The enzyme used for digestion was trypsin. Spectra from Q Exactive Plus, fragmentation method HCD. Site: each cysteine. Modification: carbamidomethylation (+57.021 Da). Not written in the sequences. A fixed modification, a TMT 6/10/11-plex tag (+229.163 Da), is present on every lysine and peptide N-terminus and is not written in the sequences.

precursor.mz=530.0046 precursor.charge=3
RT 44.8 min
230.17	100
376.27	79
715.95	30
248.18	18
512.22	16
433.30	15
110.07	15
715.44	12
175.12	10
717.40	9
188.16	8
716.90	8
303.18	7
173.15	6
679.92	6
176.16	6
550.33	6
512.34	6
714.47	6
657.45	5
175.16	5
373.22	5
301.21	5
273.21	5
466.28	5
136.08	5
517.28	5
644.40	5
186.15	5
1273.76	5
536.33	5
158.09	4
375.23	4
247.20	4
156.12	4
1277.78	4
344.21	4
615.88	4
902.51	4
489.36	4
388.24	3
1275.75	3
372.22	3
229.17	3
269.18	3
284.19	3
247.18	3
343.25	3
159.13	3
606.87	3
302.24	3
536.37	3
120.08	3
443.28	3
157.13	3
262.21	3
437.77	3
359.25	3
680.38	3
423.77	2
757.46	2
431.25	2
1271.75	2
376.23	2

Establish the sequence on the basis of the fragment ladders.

Charge 3+ and m/z 530.0046 put the neutral mass of the precursor at 1586.992 Da.

Starting from water plus a proton (19.018), the y series reads from the C-terminus:
y1 376.27: +357.25 = K(+229.16)
y2 489.36: +113.09 = L/I
y4 657.45: +168.09 = a gap (could be A + P, in either order)
y5 714.47: +57.02 = G
Taking the last y ion from MH+ leaves 873.53 = a stretch of undetermined residues

For the b series, read from the N-terminus and start from a proton (1.007):
b1 301.21: +300.20 = A with the terminal +229.16
b2 388.24: +87.03 = S
b3 517.28: +129.04 = E

Given the precursor mass, the b ion at 517.28 and the y ion at 714.47 break bonds that are 357.26 apart: K(+229.16)

Reading, N- to C-terminus: ASEKG[168.09]LK (unresolved stretches are given as masses). Leu and Ile weigh the same, so both are written L.

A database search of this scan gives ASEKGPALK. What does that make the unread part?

PA weighs 168.090, for the gap of 168.09.
The whole peptide comes to 1586.996 Da, against 1586.992 measured.

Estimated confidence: 99%
What each peak is:
  376.27 y1 +K
  489.36 y2 +L
  657.45 y4 +PA
  714.47 y5 +G
  536.37 y6^2 +K
  644.40 y8^2 +SE
  301.21 b1 +A
  388.24 b2 +S
  517.28 b3 +E
  437.77 b4^2 +K
  466.28 b5^2 +G
  550.33 b7^2 +PA
  606.87 b8^2 +L
  359.25 y1-NH3
  273.21 a1
  512.34 int(KGP)
  230.17 tag ion